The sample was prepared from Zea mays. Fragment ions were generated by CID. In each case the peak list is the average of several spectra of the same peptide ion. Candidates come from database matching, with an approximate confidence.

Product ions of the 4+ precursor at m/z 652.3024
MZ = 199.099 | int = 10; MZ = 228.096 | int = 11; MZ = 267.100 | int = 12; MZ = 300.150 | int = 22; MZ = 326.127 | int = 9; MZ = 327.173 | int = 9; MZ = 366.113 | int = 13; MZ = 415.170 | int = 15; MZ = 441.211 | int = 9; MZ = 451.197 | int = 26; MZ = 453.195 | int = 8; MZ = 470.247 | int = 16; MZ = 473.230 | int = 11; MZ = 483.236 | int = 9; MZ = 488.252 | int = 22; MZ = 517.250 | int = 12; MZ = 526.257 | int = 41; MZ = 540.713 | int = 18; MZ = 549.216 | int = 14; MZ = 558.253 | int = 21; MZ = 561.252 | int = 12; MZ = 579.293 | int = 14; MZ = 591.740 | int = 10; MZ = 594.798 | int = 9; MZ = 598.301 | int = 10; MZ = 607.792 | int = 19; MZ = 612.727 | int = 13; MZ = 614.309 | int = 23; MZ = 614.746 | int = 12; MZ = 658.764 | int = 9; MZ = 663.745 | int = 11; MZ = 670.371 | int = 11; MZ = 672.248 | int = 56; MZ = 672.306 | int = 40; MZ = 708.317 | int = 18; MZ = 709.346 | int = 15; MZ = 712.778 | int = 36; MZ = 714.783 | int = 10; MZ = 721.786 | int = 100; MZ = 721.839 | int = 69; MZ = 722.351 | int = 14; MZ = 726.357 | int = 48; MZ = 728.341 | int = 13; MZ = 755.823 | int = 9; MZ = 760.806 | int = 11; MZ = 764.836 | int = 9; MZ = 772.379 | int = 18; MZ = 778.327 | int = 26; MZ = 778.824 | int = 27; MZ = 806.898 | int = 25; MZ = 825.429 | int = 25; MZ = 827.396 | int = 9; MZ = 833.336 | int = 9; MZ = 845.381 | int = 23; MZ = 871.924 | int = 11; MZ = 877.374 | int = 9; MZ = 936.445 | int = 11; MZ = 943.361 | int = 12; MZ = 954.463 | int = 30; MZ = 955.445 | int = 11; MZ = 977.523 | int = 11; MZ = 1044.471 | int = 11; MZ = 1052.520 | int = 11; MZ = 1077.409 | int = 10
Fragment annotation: 451.20 = y4, 579.29 = y5, 726.36 = y6, 825.43 = y7, 954.46 = y8, 526.26 = y9²⁺, 267.10 = b2, 228.10 = b4²⁺, 845.38 = b7, 549.22 = b9²⁺, 614.75 = b10²⁺, 672.25 = b11²⁺, 721.79 = b12²⁺, 778.33 = b13²⁺, 709.35 = y6-NH3, 936.45 = y8-H2O, 517.25 = y9-H2O²⁺, 943.36 = b8-NH3, 540.71 = b9-NH3²⁺, 663.75 = b11-NH3²⁺, 712.78 = b12-H2O²⁺, 326.13 = HGM internal, 473.23 = PEVF internal, 778.82 = b13²⁺ iso1
Candidate peptides:
- EHGMYNIDHMDVLPEVFKPGFM: very high, 99%
PTMs: none
Chemical formula: C118H172N28O33S3
Monoisotopic mass: 2605.1804 Da
Matched intensity: 50%